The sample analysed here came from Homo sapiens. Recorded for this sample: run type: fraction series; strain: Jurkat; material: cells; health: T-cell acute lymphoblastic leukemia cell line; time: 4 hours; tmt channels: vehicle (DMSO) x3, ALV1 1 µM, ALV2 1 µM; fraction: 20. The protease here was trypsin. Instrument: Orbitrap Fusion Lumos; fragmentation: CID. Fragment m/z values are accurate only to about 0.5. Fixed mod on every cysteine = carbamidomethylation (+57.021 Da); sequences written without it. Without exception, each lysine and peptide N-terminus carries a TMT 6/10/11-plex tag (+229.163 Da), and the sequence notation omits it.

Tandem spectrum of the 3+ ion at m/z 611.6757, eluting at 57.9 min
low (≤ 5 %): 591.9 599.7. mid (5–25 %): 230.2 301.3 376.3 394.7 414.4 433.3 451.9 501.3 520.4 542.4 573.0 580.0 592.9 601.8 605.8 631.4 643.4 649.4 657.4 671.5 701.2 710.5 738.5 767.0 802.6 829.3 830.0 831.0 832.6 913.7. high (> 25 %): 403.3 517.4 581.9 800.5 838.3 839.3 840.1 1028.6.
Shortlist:
1. ALQEEIDRESGK [0.99]
Modified residues: only the fixed ones
Error: +0.4 ppm
Share of listed intensity explained: 56%
Cleavages seen: 11 of 11
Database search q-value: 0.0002
Source protein: Lysine-rich nucleolar protein 1 (KNOP1, Q1ED39)
Taxon: Homo sapiens
Observed mass: 1832.005 Da
Order taken from the database: none
Explained peaks:
- y1, 376.3
- y2, 433.3
- y3, 520.4
- y4, 649.4
- y5 2+, 403.3
- y7 2+, 517.4
- y8 2+, 581.9
- y10 2+, 710.5
- y11 2+, 767.0
- b1, 301.3
- b2, 414.4
- b3, 542.4
- b4, 671.5
- b5, 800.5
- b6, 913.7
- b7, 1028.6
- b8 2+, 592.9
- b9 2+, 657.4
- y4-H2O, 631.4
- y6-H2O 2+, 451.9
- y8-H2O 2+, 573.0
- a4, 643.4
- parent-H2O 3+, 605.8